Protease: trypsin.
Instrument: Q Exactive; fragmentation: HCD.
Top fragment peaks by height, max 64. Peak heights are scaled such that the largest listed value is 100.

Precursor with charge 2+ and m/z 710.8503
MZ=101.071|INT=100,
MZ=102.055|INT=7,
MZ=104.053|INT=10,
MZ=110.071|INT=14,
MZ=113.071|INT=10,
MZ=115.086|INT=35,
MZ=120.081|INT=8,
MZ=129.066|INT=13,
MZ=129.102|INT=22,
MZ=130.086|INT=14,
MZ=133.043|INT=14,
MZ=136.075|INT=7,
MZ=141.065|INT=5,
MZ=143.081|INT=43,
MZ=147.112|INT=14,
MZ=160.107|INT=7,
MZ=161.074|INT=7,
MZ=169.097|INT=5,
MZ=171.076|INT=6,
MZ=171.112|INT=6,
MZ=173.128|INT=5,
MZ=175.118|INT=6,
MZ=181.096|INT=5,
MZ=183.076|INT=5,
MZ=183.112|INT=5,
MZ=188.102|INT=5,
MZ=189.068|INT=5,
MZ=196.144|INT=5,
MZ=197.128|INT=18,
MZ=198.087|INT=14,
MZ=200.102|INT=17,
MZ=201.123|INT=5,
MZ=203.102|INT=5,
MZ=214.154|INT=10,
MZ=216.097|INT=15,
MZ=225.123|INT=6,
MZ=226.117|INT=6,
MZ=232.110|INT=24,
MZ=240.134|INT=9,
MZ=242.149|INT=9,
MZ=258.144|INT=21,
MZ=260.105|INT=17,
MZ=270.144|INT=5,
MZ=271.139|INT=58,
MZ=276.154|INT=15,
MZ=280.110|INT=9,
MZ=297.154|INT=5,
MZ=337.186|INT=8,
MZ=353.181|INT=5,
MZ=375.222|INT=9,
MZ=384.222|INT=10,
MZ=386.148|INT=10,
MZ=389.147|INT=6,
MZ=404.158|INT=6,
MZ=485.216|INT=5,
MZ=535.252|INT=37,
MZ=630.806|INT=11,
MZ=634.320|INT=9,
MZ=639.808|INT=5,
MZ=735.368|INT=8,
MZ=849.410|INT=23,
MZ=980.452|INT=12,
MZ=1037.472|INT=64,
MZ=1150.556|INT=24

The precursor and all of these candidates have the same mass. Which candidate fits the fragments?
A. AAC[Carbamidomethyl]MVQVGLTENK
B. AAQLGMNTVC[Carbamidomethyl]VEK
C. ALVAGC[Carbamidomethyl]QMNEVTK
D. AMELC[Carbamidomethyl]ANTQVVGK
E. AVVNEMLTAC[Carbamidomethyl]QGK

B; AAQLGMNTVC[Carbamidomethyl]VEK.

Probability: 0.99
Fragment ions:
147.112 y1
276.154 y2
375.222 y3
535.252 y4
634.320 y5
735.368 y6
849.410 y7
980.452 y8
1037.472 y9
1150.556 y10
639.808 y11^2
143.081 b2
271.139 b3
384.222 b4
129.102 y1-H2O
130.086 y1-NH3
258.144 y2-H2O
630.806 y11-H2O^2
115.086 a2
161.074 internal GM-CO
171.112 internal LG
173.128 internal TV-CO
183.112 internal TV-H2O
188.102 internal NT-CO
189.068 internal GM
198.087 internal NT-H2O
200.102 internal AQ
201.123 internal TV
214.154 internal QL-CO
216.097 internal NT
232.110 internal VC[Carbamidomethyl]-CO
242.149 internal QL
260.105 internal VC[Carbamidomethyl]
389.147 internal C[Carbamidomethyl]VE
404.158 internal GMNT
101.071 Imm-Q
102.055 Imm-E
104.053 Imm-M
133.043 Imm-C(cam)